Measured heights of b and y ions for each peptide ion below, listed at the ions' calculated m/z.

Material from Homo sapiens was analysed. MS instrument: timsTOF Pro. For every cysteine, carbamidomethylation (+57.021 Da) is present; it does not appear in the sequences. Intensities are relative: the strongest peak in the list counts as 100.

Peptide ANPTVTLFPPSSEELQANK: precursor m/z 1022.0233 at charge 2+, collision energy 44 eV
	261.1557 <10> <y2>
	283.1401 <6> <b3>
	332.1928 <5> <y3>
	384.1878 <19> <b4>
	460.2514 <14> <y4>
	483.2562 <19> <b5>
	573.3355 <5> <y5>
	584.3038 <24> <b6>
	697.3879 <44> <b7>
	702.3781 <6> <y6>
	831.4207 <4> <y7>
	844.4564 <76> <b8>
	918.4527 <4> <y8>
	941.5091 <12> <b9>
	1005.4847 <6> <y9>
	1102.5375 <7> <y10>
	1125.5939 <6> <b11>
	1199.5902 <100> <y11>
	1341.6685 <5> <b13>
	1346.6587 <29> <y12>
	1459.7427 <12> <y13>
	1560.7904 <5> <y14>
	1659.8589 <5> <y15>

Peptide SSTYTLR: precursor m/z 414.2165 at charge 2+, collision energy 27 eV
	389.2507 <49> <y3>
	439.1823 <52> <b4>
	552.3140 <90> <y4>
	653.3617 <100> <y5>
	740.3937 <37> <y6>

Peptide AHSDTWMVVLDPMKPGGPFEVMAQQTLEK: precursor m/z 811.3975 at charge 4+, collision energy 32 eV
	415.1685 <70> <b7^2+>
	464.7027 <70> <b8^2+>
	474.7446 <38> <y8^2+>
	490.2871 <35> <y4>
	512.2100 <39> <b5>
	524.2788 <90> <y9^2+>
	628.2924 <49> <b11^2+>
	698.2892 <67> <b6>
	746.4043 <45> <y6>
	816.4085 <57> <y15^2+>
	817.4414 <52> <y7>
	829.3298 <30> <b7>
	880.4560 <82> <y16^2+>
	911.9344 <100> <b17^2+>
	928.3982 <72> <b8>
	948.4819 <53> <y8>
	994.5026 <62> <y18^2+>
	1027.4666 <20> <b9>
	1033.9950 <38> <b19^2+>
	1052.0161 <41> <y19^2+>
	1098.5162 <12> <b20^2+>
	1108.5581 <66> <y20^2+>
	1148.0504 <25> <b21^2+>
	1158.0923 <53> <y21^2+>
	1313.1185 <26> <b24^2+>

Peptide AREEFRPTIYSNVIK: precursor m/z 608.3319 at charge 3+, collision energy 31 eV
	359.2653 <57> <y3>
	550.7960 <57> <b9^2+>
	675.8437 <81> <b11^2+>
	732.8651 <100> <b12^2+>
	782.3994 <68> <b13^2+>
	789.4002 <54> <b6>
	836.4876 <88> <y7>
	838.9414 <52> <b14^2+>
	1034.5880 <39> <y9>

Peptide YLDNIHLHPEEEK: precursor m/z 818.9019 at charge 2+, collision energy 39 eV
	277.1547 <100> <b2>
	631.2933 <77> <y5>
	756.3675 <65> <b6>
	768.3522 <9> <y6>
	869.4516 <57> <b7>
	881.4363 <45> <y7>

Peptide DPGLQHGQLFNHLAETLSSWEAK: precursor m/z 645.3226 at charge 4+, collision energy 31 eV
	383.1925 <87> <b4>
	533.2719 <57> <y4>
	620.3038 <57> <y5>
	707.3359 <71> <y6>
	764.8864 <100> <b14^2+>
	820.4199 <36> <y7>
	873.4465 <79> <y15^2+>
	921.4677 <17> <y8>
	1050.5103 <32> <y9>
	1093.5425 <55> <b10>
	1121.5474 <68> <y10>

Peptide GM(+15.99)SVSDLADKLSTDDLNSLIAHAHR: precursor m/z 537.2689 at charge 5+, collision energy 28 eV
	478.1966 <77> <b5>
	509.7807 <100> <y9^2+>
	520.2739 <59> <y4>
	566.3227 <83> <y10^2+>
	591.3110 <69> <y5>
	593.2236 <47> <b6>
	623.8362 <62> <y11^2+>
	704.3951 <50> <y6>
	776.3458 <70> <b15^2+>
	777.3447 <81> <b8>
	817.4791 <69> <y7>

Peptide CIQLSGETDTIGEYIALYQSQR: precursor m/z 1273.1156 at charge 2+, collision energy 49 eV
	390.2096 <80> <y3>
	402.1806 <48> <b3>
	515.2646 <57> <b4>
	518.2681 <45> <y4>
	681.3315 <50> <y5>
	788.3607 <100> <b7>
	794.4155 <63> <y6>
	865.4526 <66> <y7>
	1105.4830 <17> <b10>
	1141.6000 <73> <y9>
	1218.5671 <51> <b11>
	1275.5885 <34> <b12>
	1327.6641 <77> <y11>
	1440.7482 <100> <y12>

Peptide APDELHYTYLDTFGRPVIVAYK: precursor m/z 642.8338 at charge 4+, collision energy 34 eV
	284.1241 <24> <b3>
	310.1761 <37> <y2>
	332.1585 <24> <b6^2+>
	381.2133 <40> <y3>
	395.2471 <19> <y7^2+>
	464.2140 <3> <b8^2+>
	480.2816 <61> <y4>
	501.8084 <24> <y9^2+>
	526.2507 <18> <b5>
	545.7457 <37> <b9^2+>
	575.3426 <24> <y10^2+>
	593.3657 <24> <y5>
	602.2877 <37> <b10^2+>
	625.8664 <82> <y11^2+>
	659.8011 <31> <b11^2+>
	663.3097 <22> <b6>
	683.3799 <100> <y12^2+>
	692.4341 <28> <y6>
	710.3250 <14> <b12^2+>
	739.9219 <85> <y13^2+>
	789.4869 <21> <y7>
	821.4536 <53> <y14^2+>
	826.3730 <25> <b7>
	871.9774 <44> <y15^2+>
	890.4205 <15> <b15^2+>
	927.4207 <26> <b8>
	938.9468 <38> <b16^2+>
	953.5091 <26> <y16^2+>
	988.4811 <18> <b17^2+>
	1002.6095 <22> <y9>
	1022.0386 <29> <y17^2+>
	1045.0231 <26> <b18^2+>
	1078.5806 <28> <y18^2+>
	1090.4840 <19> <b9>
	1094.5573 <35> <b19^2+>
	1130.0758 <17> <b20^2+>
	1143.1019 <20> <y19^2+>
	1149.6779 <14> <y10>
	1203.5681 <13> <b10>
	1250.7256 <27> <y11>
	1365.7526 <22> <y12>
	1478.8365 <12> <y13>

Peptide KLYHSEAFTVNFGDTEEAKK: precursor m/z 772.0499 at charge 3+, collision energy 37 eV
	242.1863 <4> <b2>
	275.2078 <10> <y2>
	315.1739 <5> <b5^2+>
	346.2449 <14> <y3>
	353.1925 <6> <y6^2+>
	379.6952 <6> <b6^2+>
	405.2496 <4> <b3>
	415.2138 <17> <b7^2+>
	439.2167 <7> <y8^2+>
	475.2875 <8> <y4>
	488.7480 <18> <b8^2+>
	512.7509 <23> <y9^2+>
	539.2719 <24> <b9^2+>
	542.3085 <14> <b4>
	569.7724 <18> <y10^2+>
	588.8060 <18> <b10^2+>
	604.3301 <10> <y5>
	619.3066 <9> <y11^2+>
	629.3406 <10> <b5>
	645.8275 <40> <b11^2+>
	669.8304 <6> <y12^2+>
	705.3777 <27> <y6>
	719.3617 <12> <b12^2+>
	743.3646 <3> <y13^2+>
	747.8724 <14> <b13^2+>
	758.3832 <13> <b6>
	778.8832 <6> <y14^2+>
	805.3859 <3> <b14^2+>
	820.4047 <25> <y7>
	829.4203 <14> <b7>
	843.4045 <6> <y15^2+>
	855.9097 <3> <b15^2+>
	877.4261 <100> <y8>
	886.9205 <8> <y16^2+>
	955.4500 <8> <y17^2+>
	976.4887 <20> <b8>
	984.9523 <5> <b17^2+>
	1020.4709 <7> <b18^2+>
	1024.4945 <55> <y9>
	1036.9816 <7> <y18^2+>
	1077.5364 <31> <b9>
	1084.5184 <3> <b19^2+>
	1093.5237 <3> <y19^2+>
	1138.5375 <36> <y10>
	1176.6047 <10> <b10>
	1237.6060 <11> <y11>
	1290.6477 <3> <b11>
	1338.6536 <3> <y12>
	1485.7220 <3> <y13>
	1494.7375 <3> <b13>

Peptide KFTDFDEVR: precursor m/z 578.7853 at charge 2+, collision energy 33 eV
	403.2299 <6> <y3>
	518.2569 <48> <y4>
	665.3253 <100> <y5>
	754.3406 <47> <b6>
	780.3522 <47> <y6>
	881.4000 <64> <y7>
	883.3832 <59> <b7>
	982.4517 <45> <b8>
	1028.4684 <73> <y8>

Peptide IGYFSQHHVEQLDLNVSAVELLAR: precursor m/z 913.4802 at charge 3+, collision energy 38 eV
	334.1761 <28> <b3>
	601.3668 <25> <y5>
	650.3670 <10> <y12^2+>
	696.3351 <18> <b6>
	700.4352 <40> <y6>
	720.3569 <47> <b12^2+>
	771.4723 <29> <y7>
	777.8704 <27> <b13^2+>
	858.5043 <100> <y8>
	891.4339 <42> <b15^2+>
	940.9681 <33> <b16^2+>
	957.5728 <48> <y9>
	1020.0027 <20> <b18^2+>
	1022.0527 <32> <y18^2+>
	1069.5214 <17> <b9>
	1071.6157 <32> <y10>
	1198.5640 <43> <b10>
	1299.7267 <10> <y12>

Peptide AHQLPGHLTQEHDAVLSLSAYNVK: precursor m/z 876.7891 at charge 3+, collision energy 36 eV
	337.1619 <67> <b3>
	450.2459 <100> <b4>
	594.3246 <67> <y5>
	606.8096 <73> <b11^2+>
	681.3566 <31> <y6>
	732.8525 <49> <b13^2+>
	768.3711 <49> <b14^2+>
	817.9053 <84> <b15^2+>
	874.4474 <62> <b16^2+>
	881.4727 <33> <y8>
	994.5568 <48> <y9>
	1083.5695 <44> <b10>
	1090.0608 <57> <y20^2+>
	1093.6252 <49> <y10>
	1146.6028 <45> <y21^2+>
	1164.6624 <60> <y11>
	1279.6892 <31> <y12>